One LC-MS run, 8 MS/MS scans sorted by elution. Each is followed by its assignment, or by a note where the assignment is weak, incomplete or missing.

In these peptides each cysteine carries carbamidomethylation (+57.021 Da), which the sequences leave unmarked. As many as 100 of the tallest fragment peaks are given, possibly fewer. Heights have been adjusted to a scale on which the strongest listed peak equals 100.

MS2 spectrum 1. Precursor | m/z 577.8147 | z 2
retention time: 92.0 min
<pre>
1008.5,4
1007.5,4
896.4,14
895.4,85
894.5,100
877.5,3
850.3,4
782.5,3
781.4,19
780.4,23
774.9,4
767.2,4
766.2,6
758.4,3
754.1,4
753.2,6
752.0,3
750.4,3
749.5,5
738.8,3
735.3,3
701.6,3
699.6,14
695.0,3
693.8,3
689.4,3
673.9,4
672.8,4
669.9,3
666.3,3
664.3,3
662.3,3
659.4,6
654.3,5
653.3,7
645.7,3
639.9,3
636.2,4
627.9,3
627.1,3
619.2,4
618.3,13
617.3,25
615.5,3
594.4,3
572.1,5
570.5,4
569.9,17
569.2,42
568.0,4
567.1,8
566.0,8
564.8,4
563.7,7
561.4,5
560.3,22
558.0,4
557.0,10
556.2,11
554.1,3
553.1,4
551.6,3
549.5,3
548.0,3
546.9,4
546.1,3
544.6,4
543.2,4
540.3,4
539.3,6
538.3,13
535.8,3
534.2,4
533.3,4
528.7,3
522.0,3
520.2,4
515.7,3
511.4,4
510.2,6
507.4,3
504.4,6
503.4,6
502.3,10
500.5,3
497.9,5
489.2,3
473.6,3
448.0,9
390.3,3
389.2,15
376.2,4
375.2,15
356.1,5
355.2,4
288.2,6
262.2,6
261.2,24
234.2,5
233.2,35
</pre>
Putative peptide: FLNYDLTLR (firm, 99%)
Molecular formula: C54H83N13O15; Mass error: +1.5 ppm; Neutral mass: 1153.615 Da
Peaks accounted for: {"233.2": "a2+", "261.2": "b2+", "288.2": "y2+", "375.2": "b3+", "376.2": "b3+ M+1", "389.2": "y3+", "390.3": "y3+ M+1", "448.0": "y7++", "502.3": "y4+", "538.3": "b4+", "539.3": "b4+ M+1", "569.2": "precursor-H2O++", "617.3": "y5+", "618.3": "y5+ M+1", "636.2": "b5-NH3+", "653.3": "b5+", "780.4": "y6+", "877.5": "y7-NH3+", "894.5": "y7+", "1007.5": "y8+"}

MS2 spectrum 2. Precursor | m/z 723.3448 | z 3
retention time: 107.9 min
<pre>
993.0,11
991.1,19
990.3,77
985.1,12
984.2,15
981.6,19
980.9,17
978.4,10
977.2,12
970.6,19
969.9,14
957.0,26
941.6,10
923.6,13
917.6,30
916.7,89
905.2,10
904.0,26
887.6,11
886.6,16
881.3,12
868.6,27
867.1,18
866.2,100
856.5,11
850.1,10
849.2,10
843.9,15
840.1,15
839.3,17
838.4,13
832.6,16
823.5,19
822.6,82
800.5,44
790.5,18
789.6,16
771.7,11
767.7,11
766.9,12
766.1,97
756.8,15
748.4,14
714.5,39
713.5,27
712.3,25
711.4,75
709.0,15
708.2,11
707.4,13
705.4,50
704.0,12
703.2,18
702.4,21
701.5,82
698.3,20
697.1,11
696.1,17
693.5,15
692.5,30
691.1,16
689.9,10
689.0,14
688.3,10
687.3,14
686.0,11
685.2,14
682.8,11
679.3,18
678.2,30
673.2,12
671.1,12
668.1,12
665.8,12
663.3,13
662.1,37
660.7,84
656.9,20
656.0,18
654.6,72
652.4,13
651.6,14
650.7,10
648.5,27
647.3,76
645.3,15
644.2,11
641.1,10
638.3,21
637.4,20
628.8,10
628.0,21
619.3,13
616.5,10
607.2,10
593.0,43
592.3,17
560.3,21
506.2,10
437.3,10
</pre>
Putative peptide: GMFTSIEPGYYKDGEFGIR isolated at M+1 (firm, 99%)
Molecular formula: C99H143N23O30S; Neutral mass: 2167.013 Da (M+1 peak)
Peaks accounted for: {"437.3": "b4+", "637.4": "b6+", "660.7": "y17+++", "701.5": "y12++", "766.1": "y13++", "822.6": "y14++", "866.2": "y15++", "916.7": "y16++", "990.3": "y17++"}

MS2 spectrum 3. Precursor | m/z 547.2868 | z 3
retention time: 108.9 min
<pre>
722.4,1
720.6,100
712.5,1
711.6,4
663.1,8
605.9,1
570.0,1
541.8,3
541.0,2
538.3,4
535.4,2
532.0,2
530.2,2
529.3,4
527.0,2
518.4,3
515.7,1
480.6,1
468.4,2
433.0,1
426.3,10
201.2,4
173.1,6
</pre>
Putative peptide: SLN(+0.98)NQFASFIDKVR (tentative, 55%); else SLNN(+0.98)QFASFIDKVR (speculative, 30%)
Neutral mass: 1638.839 Da
Peaks accounted for under the best match: {"173.1": "a2+", "201.2": "b2+", "518.4": "y13+++", "541.8": "y9++", "663.1": "y11++", "720.6": "y12++"}

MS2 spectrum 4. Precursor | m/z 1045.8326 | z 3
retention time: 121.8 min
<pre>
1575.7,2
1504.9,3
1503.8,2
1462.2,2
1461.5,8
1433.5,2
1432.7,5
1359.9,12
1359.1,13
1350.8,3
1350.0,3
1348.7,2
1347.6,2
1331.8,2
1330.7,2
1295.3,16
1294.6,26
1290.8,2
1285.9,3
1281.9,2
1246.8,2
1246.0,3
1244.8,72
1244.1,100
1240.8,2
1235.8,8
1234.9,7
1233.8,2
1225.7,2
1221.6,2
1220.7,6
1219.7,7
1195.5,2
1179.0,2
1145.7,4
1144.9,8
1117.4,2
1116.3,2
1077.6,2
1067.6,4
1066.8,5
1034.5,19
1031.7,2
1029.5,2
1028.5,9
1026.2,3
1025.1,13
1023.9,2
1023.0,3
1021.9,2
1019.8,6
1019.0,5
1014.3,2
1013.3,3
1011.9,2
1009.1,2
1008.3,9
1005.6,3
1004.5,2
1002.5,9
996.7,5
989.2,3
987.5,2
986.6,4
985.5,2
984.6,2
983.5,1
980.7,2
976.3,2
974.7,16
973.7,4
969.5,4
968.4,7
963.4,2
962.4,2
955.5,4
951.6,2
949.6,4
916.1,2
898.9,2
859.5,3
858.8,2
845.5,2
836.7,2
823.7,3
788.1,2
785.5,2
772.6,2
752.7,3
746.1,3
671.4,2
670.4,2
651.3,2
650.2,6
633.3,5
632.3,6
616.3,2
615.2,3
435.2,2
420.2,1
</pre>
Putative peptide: NTGM(+15.99)ETPTGVCAALAAAGVQPHSLDLSHNSL (firm, 99%)
Molecular formula: C130H211N39O47S2; Mass error: -0.0 ppm; Neutral mass: 3134.476 Da
Peaks accounted for: {"632.3": "b6-H2O+", "650.2": "b6+", "651.3": "b6+ M+1", "788.1": "y15++", "845.5": "b18++", "1002.5": "b30+++ or y30-NH3+++", "1116.3": "y22++", "1219.7": "y11+", "1220.7": "y11+ M+1", "1244.1": "y25++", "1294.6": "y26++", "1330.7": "y12-NH3+", "1331.8": "y12-NH3+ M+1", "1359.1": "y27++", "1503.8": "y14+"}

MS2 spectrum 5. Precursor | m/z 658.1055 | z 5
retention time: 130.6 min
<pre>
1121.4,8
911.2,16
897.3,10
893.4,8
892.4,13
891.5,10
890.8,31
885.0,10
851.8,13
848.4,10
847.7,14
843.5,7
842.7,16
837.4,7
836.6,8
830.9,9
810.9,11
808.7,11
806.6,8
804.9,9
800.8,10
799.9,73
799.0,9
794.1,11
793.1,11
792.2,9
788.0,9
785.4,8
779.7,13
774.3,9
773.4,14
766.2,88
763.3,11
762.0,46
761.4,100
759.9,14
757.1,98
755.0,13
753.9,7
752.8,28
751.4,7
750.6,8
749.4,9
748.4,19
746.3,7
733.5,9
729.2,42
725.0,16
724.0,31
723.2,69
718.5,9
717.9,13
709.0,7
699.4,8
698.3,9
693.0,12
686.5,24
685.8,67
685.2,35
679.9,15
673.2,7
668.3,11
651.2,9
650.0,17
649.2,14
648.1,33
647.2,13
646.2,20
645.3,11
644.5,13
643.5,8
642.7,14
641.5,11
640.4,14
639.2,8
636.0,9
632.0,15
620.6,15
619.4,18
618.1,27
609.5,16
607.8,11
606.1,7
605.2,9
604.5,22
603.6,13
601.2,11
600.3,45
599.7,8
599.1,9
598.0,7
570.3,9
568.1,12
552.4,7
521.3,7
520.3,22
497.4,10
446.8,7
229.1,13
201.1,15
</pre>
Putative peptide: DIENQYETQITQIEHEVSSSGQEVQSSAK with a sodium ion in place of a proton (+21.982 Da) (unlocalised) (tentative, 40%)
Neutral mass: 3285.491 Da
Peaks accounted for: {"201.1": "a2+ or y2-NH3+", "229.1": "b2+", "446.8": "b7++", "520.3": "y5+", "521.3": "y5+ M+1", "598.0": "y12++", "600.3": "b5+", "601.2": "b5+ M+1", "619.4": "y6+", "685.2": "y19+++", "723.2": "y14++", "746.3": "b6-NH3+", "748.4": "y7+", "749.4": "y7+ M+1", "763.3": "b6+", "892.4": "b7+", "893.4": "b7+ M+1", "1121.4": "b9+"}

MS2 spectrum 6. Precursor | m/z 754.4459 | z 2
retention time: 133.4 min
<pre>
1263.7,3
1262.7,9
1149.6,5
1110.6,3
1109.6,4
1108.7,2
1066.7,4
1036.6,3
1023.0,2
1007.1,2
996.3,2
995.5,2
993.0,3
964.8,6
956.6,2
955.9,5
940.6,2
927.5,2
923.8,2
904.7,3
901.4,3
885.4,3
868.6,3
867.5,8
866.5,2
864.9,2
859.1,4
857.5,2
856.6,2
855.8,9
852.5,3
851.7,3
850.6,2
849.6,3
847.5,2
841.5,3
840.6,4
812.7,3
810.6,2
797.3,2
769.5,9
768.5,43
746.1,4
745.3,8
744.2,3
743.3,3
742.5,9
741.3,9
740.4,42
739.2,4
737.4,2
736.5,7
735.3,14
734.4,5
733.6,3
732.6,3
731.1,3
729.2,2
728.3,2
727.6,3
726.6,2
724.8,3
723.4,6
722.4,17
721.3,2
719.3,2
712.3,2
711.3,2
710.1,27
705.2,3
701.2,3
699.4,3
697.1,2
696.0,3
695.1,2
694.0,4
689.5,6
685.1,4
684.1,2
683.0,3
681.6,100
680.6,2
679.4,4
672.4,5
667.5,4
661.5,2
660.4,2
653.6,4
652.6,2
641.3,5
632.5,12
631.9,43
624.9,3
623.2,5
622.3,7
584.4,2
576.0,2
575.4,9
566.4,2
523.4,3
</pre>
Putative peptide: LTVGAAQVPAQLLVGA (good, 90%)
Molecular formula: C68H118N18O20; Mass error: +0.2 ppm; Neutral mass: 1506.877 Da
Peaks accounted for: {"641.3": "b7+", "722.4": "b8-H2O+", "740.4": "b8+", "741.3": "b8+ M+1", "745.3": "precursor-H2O++", "768.5": "y8+", "769.5": "y8+ M+1", "867.5": "y9+", "868.6": "y9+ M+1", "1036.6": "b11+", "1066.7": "y11+", "1149.6": "b12+", "1262.7": "b13+", "1263.7": "b13+ M+1"}

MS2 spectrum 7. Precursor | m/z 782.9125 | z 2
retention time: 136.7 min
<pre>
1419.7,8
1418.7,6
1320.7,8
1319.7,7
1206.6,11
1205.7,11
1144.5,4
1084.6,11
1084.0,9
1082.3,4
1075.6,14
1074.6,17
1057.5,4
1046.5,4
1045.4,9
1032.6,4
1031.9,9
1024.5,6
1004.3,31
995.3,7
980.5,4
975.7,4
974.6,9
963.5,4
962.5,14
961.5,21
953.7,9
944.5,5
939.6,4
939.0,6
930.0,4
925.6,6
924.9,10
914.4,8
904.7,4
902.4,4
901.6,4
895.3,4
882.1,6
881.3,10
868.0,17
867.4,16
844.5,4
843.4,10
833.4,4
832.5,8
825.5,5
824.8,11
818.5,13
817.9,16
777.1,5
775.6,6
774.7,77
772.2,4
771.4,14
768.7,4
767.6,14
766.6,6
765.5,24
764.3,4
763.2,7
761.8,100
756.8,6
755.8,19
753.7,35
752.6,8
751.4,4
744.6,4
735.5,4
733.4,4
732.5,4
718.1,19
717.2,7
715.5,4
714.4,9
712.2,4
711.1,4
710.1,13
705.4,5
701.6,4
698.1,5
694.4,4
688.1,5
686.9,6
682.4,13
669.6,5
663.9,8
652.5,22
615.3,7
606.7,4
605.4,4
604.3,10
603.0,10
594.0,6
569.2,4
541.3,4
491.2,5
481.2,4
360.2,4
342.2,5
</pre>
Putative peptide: (+43.01)-LLRDYQELMNVK (tentative, 45%)
Neutral mass: 1563.810 Da
Peaks accounted for: {"360.2": "y3+", "491.2": "y4+", "541.3": "b4+", "604.3": "y5+", "605.4": "y5+ M+1", "710.1": "b11++", "733.4": "y6+", "832.5": "b6+", "833.4": "b6+ M+1", "944.5": "b7-NH3+", "961.5": "b7+", "962.5": "b7+ M+1", "1024.5": "y8+", "1057.5": "b8-NH3+", "1074.6": "b8+", "1075.6": "b8+ M+1", "1205.7": "b9+", "1319.7": "b10+", "1418.7": "b11+"}

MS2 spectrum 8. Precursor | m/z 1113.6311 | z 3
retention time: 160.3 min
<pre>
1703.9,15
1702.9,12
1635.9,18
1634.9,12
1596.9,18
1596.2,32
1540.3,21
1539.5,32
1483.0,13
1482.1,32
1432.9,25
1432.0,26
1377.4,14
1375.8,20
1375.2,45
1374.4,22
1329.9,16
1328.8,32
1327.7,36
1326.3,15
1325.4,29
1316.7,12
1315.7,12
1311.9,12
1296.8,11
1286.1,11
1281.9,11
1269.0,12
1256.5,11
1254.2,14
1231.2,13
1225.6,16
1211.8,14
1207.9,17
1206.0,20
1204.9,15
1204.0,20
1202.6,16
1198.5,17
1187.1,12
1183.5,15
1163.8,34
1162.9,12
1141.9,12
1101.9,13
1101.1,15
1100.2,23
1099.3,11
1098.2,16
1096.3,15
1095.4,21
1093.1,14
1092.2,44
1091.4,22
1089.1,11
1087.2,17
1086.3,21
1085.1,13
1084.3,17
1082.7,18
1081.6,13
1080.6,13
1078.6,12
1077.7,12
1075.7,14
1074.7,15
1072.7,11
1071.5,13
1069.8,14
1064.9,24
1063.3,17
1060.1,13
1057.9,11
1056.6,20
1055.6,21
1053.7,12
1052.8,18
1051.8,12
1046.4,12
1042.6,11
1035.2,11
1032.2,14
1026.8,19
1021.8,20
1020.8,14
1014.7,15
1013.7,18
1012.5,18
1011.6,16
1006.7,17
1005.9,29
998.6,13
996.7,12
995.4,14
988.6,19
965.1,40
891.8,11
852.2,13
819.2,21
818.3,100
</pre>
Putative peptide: LKELTLEDLKITGTM(+15.99)PPLPLEATGLALSSLR isolated at M+2 (fair, 70%)
Neutral mass: 3337.871 Da (M+2 peak)
Peaks accounted for: {"818.3": "y16++", "852.2": "b15++", "891.8": "y17++ or b16-H2O++", "988.6": "y10+", "1055.6": "b9+", "1077.7": "y21++", "1141.9": "y22++", "1198.5": "y23++", "1296.8": "b11+", "1327.7": "y13+", "1328.8": "y13+ M+1", "1482.1": "b28++", "1539.5": "y29-H2O++", "1634.9": "y16+", "1702.9": "b15+", "1703.9": "b15+ M+1"}

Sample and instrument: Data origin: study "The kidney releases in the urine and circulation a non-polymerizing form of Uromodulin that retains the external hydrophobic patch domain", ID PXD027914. The sample derives from Homo sapiens. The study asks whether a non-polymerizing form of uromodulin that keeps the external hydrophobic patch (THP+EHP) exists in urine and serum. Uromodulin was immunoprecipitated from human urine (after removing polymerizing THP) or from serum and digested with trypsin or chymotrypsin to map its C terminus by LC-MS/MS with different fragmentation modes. Sample conditions: method: Orbitrap Fusion Lumos, trypsin digest, CID. Enzyme: trypsin. Fragment ions were generated by CID. Fragment tolerance: 0.5 m/z.